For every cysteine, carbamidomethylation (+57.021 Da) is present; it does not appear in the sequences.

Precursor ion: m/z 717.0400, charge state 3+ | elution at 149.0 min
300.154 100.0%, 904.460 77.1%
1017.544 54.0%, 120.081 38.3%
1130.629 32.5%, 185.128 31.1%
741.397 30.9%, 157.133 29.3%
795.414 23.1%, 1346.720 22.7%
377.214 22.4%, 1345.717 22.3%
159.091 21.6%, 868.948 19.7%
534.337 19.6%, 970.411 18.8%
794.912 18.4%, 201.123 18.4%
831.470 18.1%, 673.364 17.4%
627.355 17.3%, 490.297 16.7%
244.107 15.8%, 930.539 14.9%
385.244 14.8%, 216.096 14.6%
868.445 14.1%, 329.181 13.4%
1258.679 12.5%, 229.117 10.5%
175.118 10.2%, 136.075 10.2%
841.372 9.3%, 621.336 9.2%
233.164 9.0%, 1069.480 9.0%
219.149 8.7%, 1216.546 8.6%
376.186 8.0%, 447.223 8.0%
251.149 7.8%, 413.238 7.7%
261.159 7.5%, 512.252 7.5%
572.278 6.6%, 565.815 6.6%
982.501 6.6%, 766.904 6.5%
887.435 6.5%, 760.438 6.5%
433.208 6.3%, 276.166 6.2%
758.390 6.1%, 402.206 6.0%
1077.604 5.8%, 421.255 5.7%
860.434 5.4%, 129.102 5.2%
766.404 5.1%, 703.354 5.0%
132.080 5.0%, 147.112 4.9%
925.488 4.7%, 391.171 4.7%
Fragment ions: y1 = 175.118, y2 = 276.166, y3 = 377.214, y4 = 490.297, y5 = 627.355, y6 = 741.397, y7 = 904.460, y8 = 1017.544, y9 = 1130.629, y9 2+ = 565.815, y10 = 1258.679, y11 = 1345.717, y11 2+ = 673.364, y12 2+ = 766.404, y13 2+ = 794.912, y14 2+ = 868.445, y16 2+ = 982.501, b2 = 185.128, b3 = 300.154, b4 = 413.238, y7-NH3 = 887.435, y10-NH3 2+ = 621.336, a2 = 157.133, a4 = 385.244, internal DL-CO = 201.123, internal SQ = 216.096, internal DL = 229.117, internal LF-CO = 233.164, internal GW = 244.107, internal HI = 251.149, internal LF = 261.159, internal SQL = 329.181, internal DLF = 376.186, internal DLFG = 433.208, internal ADLF = 447.223, F immonium = 120.081, Y immonium = 136.075, W immonium = 159.091, y12 2+ M+1 = 766.904, y13 2+ M+1 = 795.414, y14 2+ M+1 = 868.948, y11 M+1 = 1346.720
Leading candidate: LADLFGWSQLIYNHITTR picked at isotope +1
Match probability: 0.90
Molecular formula: C100H150N26O27; Bonds covered: 16 of 17; Observed mass: 2148.098 Da (M+1 peak); Residues the ladder does not order: L1-A2

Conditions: Sample from Homo sapiens. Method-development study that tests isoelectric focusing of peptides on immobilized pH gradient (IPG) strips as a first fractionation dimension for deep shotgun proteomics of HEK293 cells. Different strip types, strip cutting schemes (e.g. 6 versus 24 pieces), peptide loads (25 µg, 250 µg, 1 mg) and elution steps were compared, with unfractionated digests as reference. Sample details: run type: fraction series; strain: HEK293; material: cells; dose: 1 mg peptide; fraction: 04. Proteolysis was carried out with trypsin. For these spectra the fragmentation method was HCD.